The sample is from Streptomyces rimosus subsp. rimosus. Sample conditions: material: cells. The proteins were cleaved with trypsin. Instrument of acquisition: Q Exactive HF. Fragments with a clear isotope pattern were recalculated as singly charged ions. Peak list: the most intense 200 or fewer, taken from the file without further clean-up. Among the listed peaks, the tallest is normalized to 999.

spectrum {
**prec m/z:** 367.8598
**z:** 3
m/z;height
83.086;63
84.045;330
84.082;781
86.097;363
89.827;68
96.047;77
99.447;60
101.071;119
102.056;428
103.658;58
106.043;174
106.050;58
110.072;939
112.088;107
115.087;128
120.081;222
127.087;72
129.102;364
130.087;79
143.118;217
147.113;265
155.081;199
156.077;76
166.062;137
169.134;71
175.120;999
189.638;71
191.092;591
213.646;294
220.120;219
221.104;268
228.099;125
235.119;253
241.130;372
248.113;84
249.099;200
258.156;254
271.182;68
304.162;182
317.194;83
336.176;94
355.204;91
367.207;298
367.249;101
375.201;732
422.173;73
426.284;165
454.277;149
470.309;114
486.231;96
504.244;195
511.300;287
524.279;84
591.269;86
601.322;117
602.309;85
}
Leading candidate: TRPVGSEAER
Match probability: 0.99
Molecular formula: C44H76N16O17
Theoretical neutral mass: 1100.5574 Da
Precursor mass error: +0.1 ppm
Explained intensity: 36%
Source protein: 3-oxoacyl-[acyl-carrier-protein] reductase FabG1 (fabG1, A0ABY3YS77)
Species: Streptomyces rimosus
Measured neutral mass: 1100.558 Da
Order not fixed by the main ion series: T1-R2
Peak annotations: Imm-E-H2O at 84.045, Imm-E at 102.056, Imm-R-NH3 at 112.088, y1 at 175.120, b2-NH3 at 241.130, b2 at 258.156, y2 at 304.162, b3 at 355.204, y3 at 375.201, a4 at 426.284, b4 at 454.277, y4-H2O at 486.231, y4 at 504.244, b5 at 511.300, y5 at 591.269